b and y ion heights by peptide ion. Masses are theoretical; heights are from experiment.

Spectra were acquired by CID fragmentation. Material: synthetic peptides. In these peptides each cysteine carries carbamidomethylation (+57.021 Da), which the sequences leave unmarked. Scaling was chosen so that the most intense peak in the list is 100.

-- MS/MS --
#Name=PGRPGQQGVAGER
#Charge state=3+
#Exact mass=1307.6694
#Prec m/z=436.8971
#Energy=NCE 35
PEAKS
152.584; 0.1 [y2^2+]
155.081; 2.3 [b2]
156.095; 0.3 [b3^2+]
175.119; 20.2 [y1]
181.095; 0.2 [y3^2+]
204.621; 0.1 [b4^2+]
216.614; 1.9 [y4^2+]
266.148; 2.2 [y5^2+]
294.659; 1.0 [y6^2+]
304.162; 3.4 [y2]
311.183; 24.1 [b3]
361.183; 100.0 [y3]
361.191; 100.0 [b7^2+]
408.235; 2.1 [b4]
432.220; 36.0 [y4]
439.236; 2.6 [b9^2+]
451.228; 0.8 [y9^2+]
465.257; 4.2 [b5]
474.754; 15.6 [b10^2+]
499.754; 13.8 [y10^2+]
503.265; 2.3 [b11^2+]
531.289; 23.3 [y5]
567.786; 10.9 [b12^2+]
577.805; 5.4 [y11^2+]
588.310; 60.5 [y6]
593.315; 20.5 [b6]
606.316; 33.8 [y12^2+]
716.369; 8.4 [y7]
721.374; 5.0 [b7]
778.395; 8.4 [b8]
844.427; 0.2 [y8]
877.464; 1.5 [b9]
901.449; 0.3 [y9]
948.501; 0.1 [b10]
998.501; 0.2 [y10]
1005.522; 0.1 [b11]

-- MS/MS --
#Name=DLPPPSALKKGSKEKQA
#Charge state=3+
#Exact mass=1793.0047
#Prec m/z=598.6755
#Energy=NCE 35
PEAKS
218.114; 0.3 [y2]
229.118; 3.9 [b2]
238.129; 0.1 [y4^2+]
302.177; 0.1 [y5^2+]
326.171; 0.9 [b3]
346.208; 0.2 [y3]
374.203; 0.7 [y7^2+]
423.224; 0.1 [b4]
438.251; 1.0 [y8^2+]
460.266; 0.1 [b9^2+]
475.251; 0.2 [y4]
502.298; 0.2 [y9^2+]
520.277; 0.2 [b5]
552.824; 0.1 [b11^2+]
603.346; 0.1 [y5]
637.875; 0.1 [y12^2+]
660.388; 0.2 [b13^2+]
678.346; 0.6 [b7]
686.401; 4.2 [y13^2+]
690.378; 0.4 [y6]
734.928; 16.0 [y14^2+]
747.400; 0.8 [y7]
783.454; 100.0 [y15^2+]
788.956; 1.8 [b15^2+]
791.430; 2.0 [b8]
852.986; 0.5 [b16^2+]
875.495; 0.2 [y8]
919.525; 0.1 [b9]
1047.620; 0.1 [b10]

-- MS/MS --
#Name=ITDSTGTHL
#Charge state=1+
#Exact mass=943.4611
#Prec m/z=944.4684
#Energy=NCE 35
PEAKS
269.161; 9.8 [y2]
370.208; 6.8 [y3]
427.230; 10.7 [y4]
518.246; 1.0 [b5]
528.278; 10.7 [y5]
575.267; 0.8 [b6]
615.310; 40.2 [y6]
676.315; 4.5 [b7]
730.337; 21.9 [y7]
813.374; 100.0 [b8]
831.384; 38.3 [y8]

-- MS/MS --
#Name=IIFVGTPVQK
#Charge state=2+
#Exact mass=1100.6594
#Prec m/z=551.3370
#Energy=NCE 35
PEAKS
147.113; 0.1 [y1]
227.175; 32.7 [b2]
275.171; 1.2 [y2]
315.184; 0.2 [y6^2+]
364.719; 0.2 [y7^2+]
374.240; 30.0 [y3]
374.244; 30.0 [b3]
438.253; 33.0 [y8^2+]
471.293; 25.9 [y4]
473.312; 30.7 [b4]
494.795; 1.9 [y9^2+]
530.334; 9.2 [b5]
572.340; 14.6 [y5]
629.362; 83.0 [y6]
631.381; 13.6 [b6]
728.430; 29.1 [y7]
728.434; 29.1 [b7]
827.503; 1.3 [b8]
875.499; 100.0 [y8]
955.561; 6.0 [b9]
988.583; 1.0 [y9]

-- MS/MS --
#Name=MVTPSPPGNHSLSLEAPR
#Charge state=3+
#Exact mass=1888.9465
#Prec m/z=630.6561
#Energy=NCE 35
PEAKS
231.116; 7.0 [b2]
236.629; 0.1 [y4^2+]
272.172; 0.6 [y2]
293.171; 0.1 [y5^2+]
332.164; 16.0 [b3]
343.209; 1.6 [y3]
393.229; 0.1 [y7^2+]
429.217; 0.6 [b4]
472.251; 2.2 [y4]
505.275; 0.8 [y9^2+]
509.742; 0.7 [b10^2+]
516.249; 1.4 [b5]
553.258; 0.1 [b11^2+]
562.296; 0.6 [y10^2+]
585.336; 2.1 [y5]
609.800; 1.4 [b12^2+]
613.301; 4.7 [b6]
639.333; 1.1 [y12^2+]
653.316; 0.8 [b13^2+]
672.367; 2.0 [y6]
687.860; 12.5 [y13^2+]
709.858; 0.8 [b14^2+]
710.354; 0.2 [b7]
731.376; 10.8 [y14^2+]
767.376; 0.2 [b8]
774.380; 1.0 [b15^2+]
779.902; 100.0 [y15^2+]
785.452; 1.8 [y7]
830.426; 36.5 [y16^2+]
858.425; 0.1 [b17^2+]
872.484; 1.6 [y8]
879.960; 4.8 [y17^2+]
881.419; 0.3 [b9]
1009.543; 0.1 [y9]
1018.477; 0.2 [b10]
1277.660; 0.1 [y12]

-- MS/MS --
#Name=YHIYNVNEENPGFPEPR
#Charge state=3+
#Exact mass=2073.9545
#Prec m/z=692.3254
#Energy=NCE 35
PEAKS
249.637; 6.7 [y4^2+]
272.172; 12.1 [y2]
289.142; 0.1 [b4^2+]
301.130; 2.9 [b2]
323.171; 1.1 [y5^2+]
351.682; 0.4 [y6^2+]
400.208; 56.8 [y7^2+]
401.214; 6.4 [y3]
414.214; 3.5 [b3]
452.719; 0.9 [b7^2+]
457.230; 12.7 [y8^2+]
498.267; 100.0 [y4]
517.241; 4.9 [b8^2+]
521.751; 1.3 [y9^2+]
577.277; 2.2 [b4]
581.762; 7.0 [b9^2+]
586.273; 3.2 [y10^2+]
638.783; 26.9 [b10^2+]
643.294; 8.0 [y11^2+]
645.336; 15.4 [y5]
702.357; 12.2 [y6]
715.820; 10.6 [b12^2+]
749.850; 1.5 [y13^2+]
789.355; 88.9 [b13^2+]
790.388; 34.7 [b6]
799.410; 51.9 [y7]
831.381; 1.7 [y14^2+]
837.881; 1.8 [b14^2+]
887.923; 1.4 [y15^2+]
902.402; 20.9 [b15^2+]
904.431; 5.6 [b7]
913.453; 11.7 [y8]
950.929; 0.3 [b16^2+]
956.453; 0.3 [y16^2+]
1033.474; 3.9 [b8]
1042.495; 3.3 [y9]
1162.516; 8.5 [b9]
1171.538; 1.4 [y10]
1276.559; 18.8 [b10]
1285.581; 0.2 [y11]
1430.634; 0.4 [b12]
1577.702; 1.8 [b13]

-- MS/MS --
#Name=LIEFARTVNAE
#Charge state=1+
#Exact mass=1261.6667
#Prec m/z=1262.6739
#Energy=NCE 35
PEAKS
356.218; 0.5 [b3]
432.209; 0.3 [y4]
503.286; 1.7 [b4]
533.257; 0.9 [y5]
574.324; 4.0 [b5]
689.358; 7.7 [y6]
730.425; 20.2 [b6]
760.395; 8.9 [y7]
831.472; 7.0 [b7]
907.463; 100.0 [y8]
930.541; 6.6 [b8]
1036.506; 6.1 [y9]
1044.584; 33.6 [b9]
1115.621; 40.4 [b10]
1149.590; 5.2 [y10]

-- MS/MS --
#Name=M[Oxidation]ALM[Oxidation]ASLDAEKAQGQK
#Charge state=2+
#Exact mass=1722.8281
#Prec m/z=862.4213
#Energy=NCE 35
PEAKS
275.171; 2.2 [y2]
332.164; 46.8 [b3]
332.193; 46.8 [y3]
430.235; 0.6 [y8^2+]
460.251; 22.4 [y4]
479.199; 16.3 [b4]
531.289; 57.8 [y5]
544.291; 1.5 [y10^2+]
550.236; 12.0 [b5]
587.807; 4.9 [y11^2+]
597.281; 5.2 [b11^2+]
623.325; 10.9 [y12^2+]
632.799; 1.8 [b12^2+]
637.268; 9.4 [b6]
659.383; 67.8 [y6]
696.828; 35.1 [b13^2+]
696.843; 35.1 [y13^2+]
725.339; 5.6 [b14^2+]
750.352; 10.7 [b7]
753.385; 75.0 [y14^2+]
788.426; 45.2 [y7]
789.369; 57.2 [b15^2+]
865.379; 4.5 [b8]
936.417; 5.6 [b9]
974.490; 100.0 [y9]
1065.459; 18.1 [b10]
1087.574; 60.2 [y10]
1174.606; 100.0 [y11]
1193.554; 8.7 [b11]
1245.643; 81.9 [y12]
1264.591; 17.8 [b12]
1392.650; 62.3 [b13]
1392.679; 62.3 [y13]
1449.671; 6.3 [b14]
1505.763; 4.2 [y14]
1576.800; 0.8 [y15]
1577.730; 3.3 [b15]

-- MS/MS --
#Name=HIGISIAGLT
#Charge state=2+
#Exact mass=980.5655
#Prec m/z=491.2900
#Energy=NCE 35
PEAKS
233.150; 1.5 [y2]
251.150; 0.8 [b2]
290.171; 1.5 [y3]
308.172; 0.1 [b3]
311.190; 0.1 [b6^2+]
346.708; 0.6 [b7^2+]
361.208; 2.6 [y4]
375.219; 6.7 [b8^2+]
421.256; 3.1 [b4]
431.761; 100.0 [b9^2+]
474.292; 2.0 [y5]
508.288; 0.7 [b5]
561.324; 1.9 [y6]
621.372; 4.1 [b6]
674.408; 0.2 [y7]
692.409; 6.8 [b7]
731.430; 0.5 [y8]
749.430; 20.6 [b8]
844.514; 0.2 [y9]
862.515; 18.1 [b9]

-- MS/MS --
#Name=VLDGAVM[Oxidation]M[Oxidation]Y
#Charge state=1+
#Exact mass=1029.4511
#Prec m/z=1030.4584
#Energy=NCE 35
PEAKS
328.187; 1.1 [b3]
329.117; 8.2 [y2]
385.208; 0.5 [b4]
456.245; 3.9 [b5]
476.152; 100.0 [y3]
555.314; 15.3 [b6]
575.220; 35.0 [y4]
646.258; 7.0 [y5]
702.349; 26.6 [b7]
703.279; 25.2 [y6]
818.306; 42.0 [y7]
849.384; 38.6 [b8]
931.390; 4.8 [y8]

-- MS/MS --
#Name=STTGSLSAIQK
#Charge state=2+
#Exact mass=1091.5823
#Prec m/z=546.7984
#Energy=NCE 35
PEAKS
189.087; 16.4 [b2]
275.171; 13.8 [y2]
290.135; 1.6 [b3]
330.208; 0.2 [y6^2+]
347.156; 5.9 [b4]
388.255; 22.0 [y3]
434.188; 14.4 [b5]
452.759; 100.0 [y9^2+]
459.293; 52.7 [y4]
503.282; 3.9 [y10^2+]
547.272; 0.2 [b6]
634.304; 14.6 [b7]
659.409; 41.1 [y6]
705.341; 5.2 [b8]
746.441; 30.6 [y7]
803.462; 57.8 [y8]
818.425; 14.8 [b9]
904.510; 69.1 [y9]
946.484; 26.3 [b10]

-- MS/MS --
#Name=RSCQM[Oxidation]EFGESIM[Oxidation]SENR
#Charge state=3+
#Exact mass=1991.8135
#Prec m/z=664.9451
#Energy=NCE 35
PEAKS
244.140; 1.1 [b2]
253.122; 0.7 [y4^2+]
289.162; 11.3 [y2]
326.640; 3.9 [y5^2+]
340.136; 4.8 [b5^2+]
383.182; 8.9 [y6^2+]
404.657; 13.5 [b6^2+]
418.204; 13.8 [y3]
426.698; 11.3 [y7^2+]
478.192; 27.0 [b7^2+]
491.219; 2.6 [y8^2+]
505.237; 55.0 [y4]
506.702; 22.5 [b8^2+]
519.730; 16.0 [y9^2+]
532.230; 7.5 [b4]
571.224; 67.4 [b9^2+]
593.264; 14.4 [y10^2+]
614.740; 62.6 [b10^2+]
652.272; 96.3 [y5]
679.265; 4.1 [b5]
731.303; 5.1 [y12^2+]
744.799; 100.0 [b12^2+]
765.356; 25.9 [y6]
788.315; 23.6 [b13^2+]
795.332; 0.2 [y13^2+]
808.308; 22.0 [b6]
852.388; 53.9 [y7]
852.837; 53.9 [b14^2+]
875.347; 0.5 [y14^2+]
909.858; 17.7 [b15^2+]
918.863; 0.9 [y15^2+]
955.376; 22.2 [b7]
981.431; 5.0 [y8]
1012.398; 5.9 [b8]
1038.452; 16.7 [y9]
1141.440; 13.3 [b9]
1185.521; 2.2 [y10]
1228.472; 5.8 [b10]
1314.563; 0.2 [y11]
1341.556; 2.7 [b11]
1488.592; 0.1 [b12]

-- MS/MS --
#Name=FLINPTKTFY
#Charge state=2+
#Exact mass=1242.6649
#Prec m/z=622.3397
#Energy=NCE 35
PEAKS
182.081; 6.8 [y1]
261.160; 43.3 [b2]
329.150; 27.6 [y2]
330.174; 4.9 [y5^2+]
374.244; 15.4 [b3]
378.700; 4.1 [y6^2+]
430.197; 7.0 [y3]
435.721; 3.1 [y7^2+]
458.269; 5.5 [b8^2+]
488.287; 29.3 [b4]
492.263; 27.4 [y8^2+]
531.803; 22.4 [b9^2+]
548.805; 2.1 [y9^2+]
558.292; 4.4 [y4]
585.340; 2.0 [b5]
659.340; 4.2 [y5]
686.387; 3.9 [b6]
756.393; 100.0 [y6]
814.482; 18.3 [b7]
870.436; 67.4 [y7]
915.530; 34.9 [b8]
983.520; 33.3 [y8]
1062.598; 43.5 [b9]
1096.604; 0.8 [y9]

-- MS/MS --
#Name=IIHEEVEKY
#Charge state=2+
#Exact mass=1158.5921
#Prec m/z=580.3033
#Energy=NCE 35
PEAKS
182.081; 3.0 [y1]
227.175; 3.3 [b2]
247.142; 0.3 [b4^2+]
310.176; 8.6 [y2]
311.663; 0.1 [b5^2+]
364.234; 10.6 [b3]
439.219; 4.6 [y3]
467.219; 100.0 [y7^2+]
489.766; 30.3 [b8^2+]
493.277; 4.3 [b4]
523.761; 7.5 [y8^2+]
538.287; 4.9 [y4]
622.320; 6.0 [b5]
667.330; 5.9 [y5]
721.388; 11.1 [b6]
796.372; 15.7 [y6]
850.430; 35.4 [b7]
933.431; 21.7 [y7]
978.525; 6.4 [b8]
1046.515; 0.9 [y8]